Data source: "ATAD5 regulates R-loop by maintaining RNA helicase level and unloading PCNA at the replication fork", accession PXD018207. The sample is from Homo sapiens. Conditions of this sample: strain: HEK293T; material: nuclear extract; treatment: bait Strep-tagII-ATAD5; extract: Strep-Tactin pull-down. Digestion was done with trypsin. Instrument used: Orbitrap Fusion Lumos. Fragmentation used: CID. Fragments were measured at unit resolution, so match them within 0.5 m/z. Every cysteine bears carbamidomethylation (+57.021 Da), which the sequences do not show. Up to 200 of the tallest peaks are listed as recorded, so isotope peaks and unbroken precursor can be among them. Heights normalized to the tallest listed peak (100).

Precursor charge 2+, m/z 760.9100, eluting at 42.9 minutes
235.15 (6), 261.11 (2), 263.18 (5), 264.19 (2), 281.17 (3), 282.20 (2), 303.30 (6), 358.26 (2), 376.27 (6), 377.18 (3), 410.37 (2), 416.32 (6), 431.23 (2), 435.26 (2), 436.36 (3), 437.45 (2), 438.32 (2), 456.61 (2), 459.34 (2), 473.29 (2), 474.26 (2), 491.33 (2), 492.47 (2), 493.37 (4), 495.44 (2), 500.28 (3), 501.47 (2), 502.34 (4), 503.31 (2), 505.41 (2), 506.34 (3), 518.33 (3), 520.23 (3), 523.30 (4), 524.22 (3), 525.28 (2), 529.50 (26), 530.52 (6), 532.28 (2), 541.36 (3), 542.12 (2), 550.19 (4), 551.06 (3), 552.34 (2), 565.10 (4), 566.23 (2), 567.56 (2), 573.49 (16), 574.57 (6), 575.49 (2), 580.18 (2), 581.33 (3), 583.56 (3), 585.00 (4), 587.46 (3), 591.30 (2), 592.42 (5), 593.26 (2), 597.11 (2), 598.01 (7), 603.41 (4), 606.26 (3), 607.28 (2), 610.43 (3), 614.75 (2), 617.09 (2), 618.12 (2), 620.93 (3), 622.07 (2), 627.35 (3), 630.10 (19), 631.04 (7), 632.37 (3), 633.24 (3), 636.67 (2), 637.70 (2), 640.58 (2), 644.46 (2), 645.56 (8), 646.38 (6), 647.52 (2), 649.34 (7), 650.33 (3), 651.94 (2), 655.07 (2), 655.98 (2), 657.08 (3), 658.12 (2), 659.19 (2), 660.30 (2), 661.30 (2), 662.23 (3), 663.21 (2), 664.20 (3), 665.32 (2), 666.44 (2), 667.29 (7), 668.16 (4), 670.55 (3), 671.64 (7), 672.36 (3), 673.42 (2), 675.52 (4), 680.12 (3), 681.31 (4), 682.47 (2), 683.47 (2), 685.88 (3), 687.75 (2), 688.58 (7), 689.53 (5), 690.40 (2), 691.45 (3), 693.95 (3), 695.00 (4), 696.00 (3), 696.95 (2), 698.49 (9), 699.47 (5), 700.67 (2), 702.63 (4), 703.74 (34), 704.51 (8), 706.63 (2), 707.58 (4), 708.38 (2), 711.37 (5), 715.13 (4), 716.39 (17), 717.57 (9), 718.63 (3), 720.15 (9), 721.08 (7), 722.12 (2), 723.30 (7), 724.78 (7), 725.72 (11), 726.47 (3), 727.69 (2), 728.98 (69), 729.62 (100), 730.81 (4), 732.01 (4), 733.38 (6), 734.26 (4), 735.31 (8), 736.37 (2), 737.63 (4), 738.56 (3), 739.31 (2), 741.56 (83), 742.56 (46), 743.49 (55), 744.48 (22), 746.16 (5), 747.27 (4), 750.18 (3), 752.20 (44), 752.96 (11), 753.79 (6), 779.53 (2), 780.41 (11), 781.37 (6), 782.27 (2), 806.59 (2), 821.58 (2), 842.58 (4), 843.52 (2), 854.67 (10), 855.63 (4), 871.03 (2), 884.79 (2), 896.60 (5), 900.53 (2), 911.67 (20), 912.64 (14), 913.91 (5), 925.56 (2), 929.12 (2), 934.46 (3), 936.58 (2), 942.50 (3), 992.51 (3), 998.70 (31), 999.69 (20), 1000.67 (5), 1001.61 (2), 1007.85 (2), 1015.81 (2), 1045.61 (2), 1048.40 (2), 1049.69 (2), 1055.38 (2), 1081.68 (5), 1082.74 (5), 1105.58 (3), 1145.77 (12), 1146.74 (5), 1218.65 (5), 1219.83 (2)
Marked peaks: 303.30 y2+ +KR, 416.32 y3+ +L, 529.50 y4+ +L, 741.56 y6+ +PD, 854.67 y7+ +L, 911.67 y8+ +G, 998.70 y9+ +S, 1145.77 y10+ +M[Oxidation], 573.49 y10++, 630.10 y11++ +L, 703.74 y12++ +F, 263.18 b2+ +DF, 376.27 b3+ +L, 523.30 b4+ +M[Oxidation], 610.43 b5+ +S, 667.29 b6+ +G, 780.41 b7+ +L, 992.51 b9+ +PD, 1105.58 b10+ +L, 1218.65 b11+ +L, 649.34 b6-H2O+, 235.15 a2+, 752.20 prec-H2O++, 530.52 y4+ iso1, 650.33 b6-H2O+ iso1, 668.16 b6+ iso1, 742.56 y6+ iso1, 781.37 b7+ iso1, 855.63 y7+ iso1, 912.64 y8+ iso1, 999.69 y9+ iso1, 1146.74 y10+ iso1, 1219.83 b11+ iso1
Assignment: DFLM[Oxidation]SGLPDLLKR 0.99
Chemical formula: C68H113N17O20S
Calculated mass: 1519.8069 Da
Precursor mass error: -0.9 ppm
Bonds covered: 10 of 12
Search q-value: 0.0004
From protein: ATPase family AAA domain-containing protein 5 (ATAD5, Q96QE3)
Location: 836-848
Organism: Homo sapiens
Neutral mass: 1519.805 Da